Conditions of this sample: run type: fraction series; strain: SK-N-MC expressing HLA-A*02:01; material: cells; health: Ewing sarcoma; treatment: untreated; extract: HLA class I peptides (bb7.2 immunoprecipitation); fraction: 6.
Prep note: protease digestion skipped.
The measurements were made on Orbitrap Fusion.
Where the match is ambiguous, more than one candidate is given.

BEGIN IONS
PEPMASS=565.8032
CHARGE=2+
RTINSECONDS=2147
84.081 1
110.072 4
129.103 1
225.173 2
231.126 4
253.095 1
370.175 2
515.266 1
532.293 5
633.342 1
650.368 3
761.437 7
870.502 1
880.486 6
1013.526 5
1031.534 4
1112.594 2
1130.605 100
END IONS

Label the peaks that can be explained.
{"y3 +HDV": 370.175, "b4": 532.293, "b5 +T": 633.342, "b6 +K": 761.437, "b8 +HD": 1013.526, "b4-NH3": 515.266, "b7-H2O": 880.486, "precursor": 1130.605, "immonium K-NH3": 84.081, "immonium H": 110.072}

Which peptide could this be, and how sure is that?
RLFDTKHDV
How sure: 0.99

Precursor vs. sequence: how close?
Referenced to the computed m/z of 565.8013, the error is +3.4 ppm.